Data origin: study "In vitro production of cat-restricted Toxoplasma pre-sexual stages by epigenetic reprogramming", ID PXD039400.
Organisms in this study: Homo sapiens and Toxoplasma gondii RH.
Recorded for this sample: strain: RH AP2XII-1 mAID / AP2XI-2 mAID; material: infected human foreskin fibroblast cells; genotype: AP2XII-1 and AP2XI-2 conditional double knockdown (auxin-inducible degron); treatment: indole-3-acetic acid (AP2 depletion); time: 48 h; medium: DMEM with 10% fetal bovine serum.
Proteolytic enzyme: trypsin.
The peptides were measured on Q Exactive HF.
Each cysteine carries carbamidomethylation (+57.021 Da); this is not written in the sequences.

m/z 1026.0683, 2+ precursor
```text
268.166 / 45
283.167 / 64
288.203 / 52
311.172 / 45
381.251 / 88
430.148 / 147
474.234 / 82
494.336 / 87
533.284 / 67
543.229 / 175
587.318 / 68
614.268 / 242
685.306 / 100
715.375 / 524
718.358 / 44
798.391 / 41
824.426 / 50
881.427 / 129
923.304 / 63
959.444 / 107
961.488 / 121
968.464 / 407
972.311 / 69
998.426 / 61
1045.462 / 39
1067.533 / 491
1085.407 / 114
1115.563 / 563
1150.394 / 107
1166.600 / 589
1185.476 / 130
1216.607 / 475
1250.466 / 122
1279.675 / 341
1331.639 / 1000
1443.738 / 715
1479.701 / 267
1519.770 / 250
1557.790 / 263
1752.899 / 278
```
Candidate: LPGLLIIDTPGHSSFTNLR - 99%
Calculated monoisotopic mass: 2050.1211 Da; Protein's organism: Toxoplasma gondii
Fragment matches: y2 288.203; y7 824.426; y8 961.488; y10 1115.563; y11 1216.607; y12 1331.639; b3 268.166; b4 381.251; b5 494.336
Probable co-eluting peptide: ILAPGGVYIVVSYGQPNFR [z=2] - y4 533.284; y7 881.427; y8 968.464; y9 1067.533; y10 1166.600; y11 1279.675; y16 1752.899